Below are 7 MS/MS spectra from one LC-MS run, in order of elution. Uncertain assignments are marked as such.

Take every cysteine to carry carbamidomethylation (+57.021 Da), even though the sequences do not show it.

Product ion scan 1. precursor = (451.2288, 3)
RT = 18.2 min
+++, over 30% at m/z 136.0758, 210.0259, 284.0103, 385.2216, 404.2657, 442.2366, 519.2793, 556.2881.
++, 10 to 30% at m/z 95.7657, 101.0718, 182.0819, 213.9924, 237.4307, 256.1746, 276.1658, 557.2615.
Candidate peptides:
- RVEGNNYDTRK (confident)
Precursor mass error: +0.4 ppm; Protein match: Protein translocase subunit SecA (secA, Q04J70); Taxon: Streptococcus pneumoniae
Fragment annotation: imm Y at 136.0758 | b2 at 256.1746 | b3 at 385.2216 | y3 at 404.2657 | b4 at 442.2366 | y4 at 519.2793 | b5 at 556.2881

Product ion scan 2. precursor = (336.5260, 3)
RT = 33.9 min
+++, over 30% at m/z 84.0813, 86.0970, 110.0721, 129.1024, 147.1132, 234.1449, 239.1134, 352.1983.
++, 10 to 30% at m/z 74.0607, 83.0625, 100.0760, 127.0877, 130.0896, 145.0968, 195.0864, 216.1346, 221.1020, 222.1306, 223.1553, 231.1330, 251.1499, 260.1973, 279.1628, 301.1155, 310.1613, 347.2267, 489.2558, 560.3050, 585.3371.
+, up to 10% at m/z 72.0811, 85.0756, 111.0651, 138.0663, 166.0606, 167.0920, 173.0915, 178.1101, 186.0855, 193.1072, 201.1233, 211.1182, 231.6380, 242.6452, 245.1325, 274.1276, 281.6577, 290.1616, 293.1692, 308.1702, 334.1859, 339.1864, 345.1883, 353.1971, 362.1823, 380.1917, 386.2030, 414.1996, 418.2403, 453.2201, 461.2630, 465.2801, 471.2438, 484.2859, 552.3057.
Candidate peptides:
- ATHITHLSK (confident)
Precursor mass error: +0.2 ppm; Protein match: Lysine--tRNA ligase (lysS, Q04LI2); Taxon: Streptococcus pneumoniae
Fragment annotation: y1^2+ at 74.0607 | imm K-NH3 at 84.0813 | imm L/I at 86.0970 | imm H at 110.0721 | y1-H2O at 129.1024 | a2 at 145.0968 | y1 at 147.1132 | b2 at 173.0915 | y2-H2O at 216.1346 | y2 at 234.1449 | y4^2+ at 242.6452 | y7^3+ at 279.1628 | y5^2+ at 293.1692 | int. THI-H2O at 334.1859 | y3 at 347.2267 | int. THI at 352.1983 | y7^2+ at 418.2403 | int. ITHL at 465.2801 | y4 at 484.2859 | int. HITH at 489.2558 | y5 at 585.3371

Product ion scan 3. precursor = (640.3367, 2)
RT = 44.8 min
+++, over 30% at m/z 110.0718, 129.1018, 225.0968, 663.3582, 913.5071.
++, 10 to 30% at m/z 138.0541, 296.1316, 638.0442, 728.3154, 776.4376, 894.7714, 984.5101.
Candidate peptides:
- HSAAHLFAQAAR (probable)
Precursor mass error: +0.5 ppm; Protein match: Threonine--tRNA ligase (thrS, Q97PI4); Taxon: Streptococcus pneumoniae
Fragment annotation: imm H at 110.0718 | b2 at 225.0968 | b3 at 296.1316 | y6 at 663.3582 | y7 at 776.4376 | y8 at 913.5071

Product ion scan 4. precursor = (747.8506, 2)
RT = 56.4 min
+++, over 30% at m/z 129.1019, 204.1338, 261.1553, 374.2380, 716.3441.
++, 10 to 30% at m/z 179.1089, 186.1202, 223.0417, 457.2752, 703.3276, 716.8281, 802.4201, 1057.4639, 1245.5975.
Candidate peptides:
- KGEADQVM(ox)DMLGGK (possible)
- KGEADQVMDM(ox)LGGK (unlikely)
Protein match: GMP synthase [glutamine-hydrolyzing] (guaA, Q04JQ8); Taxon: Streptococcus pneumoniae
Fragment annotation (top candidate): y1-H2O at 129.1019 | b2 at 186.1202 | y2 at 204.1338 | y3 at 261.1553 | y4 at 374.2380 | b10-CH4SO at 1057.4639

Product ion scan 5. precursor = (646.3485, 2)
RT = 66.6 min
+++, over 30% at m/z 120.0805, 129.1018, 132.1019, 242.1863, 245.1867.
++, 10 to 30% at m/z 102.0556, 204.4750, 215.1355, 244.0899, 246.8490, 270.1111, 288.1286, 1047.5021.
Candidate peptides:
- IKQDQFGTELI (probable)
Precursor mass error: +0.4 ppm; Protein match: S1 motif domain-containing protein (SPD_0836, A0A0H2ZLJ5); Taxon: Streptococcus pneumoniae
Fragment annotation: imm E at 102.0556 | imm F at 120.0805 | y1 at 132.1019 | b2 at 242.1863 | y2 at 245.1867 | b9 at 1047.5021

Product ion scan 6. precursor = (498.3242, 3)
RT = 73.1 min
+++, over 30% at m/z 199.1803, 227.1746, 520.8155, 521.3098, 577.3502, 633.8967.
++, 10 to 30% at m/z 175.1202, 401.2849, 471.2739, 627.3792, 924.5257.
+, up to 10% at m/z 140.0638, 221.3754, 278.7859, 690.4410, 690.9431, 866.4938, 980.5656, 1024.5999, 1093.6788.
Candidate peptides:
- LLIIVGTRPEIIR (confident)
Precursor mass error: +0.5 ppm; Protein match: UDP-N-acetylglucosamine 2-epimerase (cps4L, A0A0H2UNJ4); Taxon: Streptococcus pneumoniae
Fragment annotation: y1 at 175.1202 | a2 at 199.1803 | b2 at 227.1746 | y3 at 401.2849 | y8^2+ at 471.2739 | y9^2+ at 520.8155 | y10^2+ at 577.3502 | y5 at 627.3792 | y11^2+ at 633.8967 | y12^2+ at 690.4410 | y12^2+ isotope at 690.9431 | y8-NH3 at 924.5257

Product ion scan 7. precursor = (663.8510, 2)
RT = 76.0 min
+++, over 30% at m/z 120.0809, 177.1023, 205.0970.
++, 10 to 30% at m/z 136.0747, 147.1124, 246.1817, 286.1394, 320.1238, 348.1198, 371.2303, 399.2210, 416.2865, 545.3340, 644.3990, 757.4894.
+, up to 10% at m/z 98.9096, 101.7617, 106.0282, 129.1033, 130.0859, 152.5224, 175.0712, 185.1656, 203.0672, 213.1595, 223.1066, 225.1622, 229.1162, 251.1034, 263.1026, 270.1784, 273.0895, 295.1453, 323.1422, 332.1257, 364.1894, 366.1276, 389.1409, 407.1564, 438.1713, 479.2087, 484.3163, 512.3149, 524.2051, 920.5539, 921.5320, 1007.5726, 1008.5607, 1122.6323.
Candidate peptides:
- GFDSYIVEGLVK (confident)
Precursor mass error: +0.5 ppm; Protein match: Glutathione-disulfide reductase (gor, A0A0H2ZQK4); Taxon: Streptococcus pneumoniae
Fragment annotation: imm F at 120.0809 | y1-H2O at 129.1033 | y1-NH3 at 130.0859 | imm Y at 136.0747 | y1 at 147.1124 | int. DS-CO at 175.0712 | a2 at 177.1023 | int. IV-CO at 185.1656 | int. DS at 203.0672 | b2 at 205.0970 | int. IV at 213.1595 | int. SY-CO at 223.1066 | int. VE at 229.1162 | y2 at 246.1817 | int. SY at 251.1034 | int. FD at 263.1026 | int. VEG at 286.1394 | b3 at 320.1238 | int. DSY-H2O at 348.1198 | int. SYI at 364.1894 | int. DSY at 366.1276 | b4-H2O at 389.1409 | int. IVEG at 399.2210 | b4 at 407.1564 | y4 at 416.2865 | y5 at 545.3340 | y6 at 644.3990 | y7 at 757.4894 | y8 at 920.5539 | y9 at 1007.5726

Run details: Species listed for the study: Streptococcus pneumoniae TIGR4 and Streptococcus pneumoniae D39. Digested with trypsin. These spectra were measured on Q Exactive HF.